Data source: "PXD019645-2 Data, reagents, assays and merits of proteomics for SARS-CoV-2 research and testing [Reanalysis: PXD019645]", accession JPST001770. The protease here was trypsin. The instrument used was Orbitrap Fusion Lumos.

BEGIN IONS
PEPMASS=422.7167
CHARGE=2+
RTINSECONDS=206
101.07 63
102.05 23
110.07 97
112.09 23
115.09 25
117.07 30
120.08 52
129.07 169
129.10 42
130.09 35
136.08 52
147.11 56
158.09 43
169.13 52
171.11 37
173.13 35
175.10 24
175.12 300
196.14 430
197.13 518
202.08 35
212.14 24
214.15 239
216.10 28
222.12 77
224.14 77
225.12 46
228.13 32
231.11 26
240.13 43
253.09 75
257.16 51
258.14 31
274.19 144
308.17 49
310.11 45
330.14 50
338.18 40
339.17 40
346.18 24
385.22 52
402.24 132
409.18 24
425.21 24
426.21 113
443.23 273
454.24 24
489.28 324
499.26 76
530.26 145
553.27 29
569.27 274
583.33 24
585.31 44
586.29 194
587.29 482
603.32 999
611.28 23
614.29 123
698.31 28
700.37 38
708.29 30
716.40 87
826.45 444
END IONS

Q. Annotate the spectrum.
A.
112.09	R-NH3 immonium
117.07	a2
158.09	y1-NH3
175.12	y1
222.12	y4²⁺
240.13	b3-H2O
258.14	b3
346.18	y3
426.21	y4-NH3
443.23	y4
530.26	y5
569.27	y6-H2O
587.29	y6
700.37	y7

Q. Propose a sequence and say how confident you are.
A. GSLGSPGNR
P(correct): 99%
Not ruled out: -

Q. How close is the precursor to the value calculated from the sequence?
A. m/z (calc) = 422.7172; error = -1.2 ppm.

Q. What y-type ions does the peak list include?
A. y1, y3, y4, y5, y6 and y7.

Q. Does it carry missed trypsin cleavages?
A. No.

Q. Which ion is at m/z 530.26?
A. m/z 530.26 is labelled y5, which refers to the last 5 residues (SPGNR), charge 1+.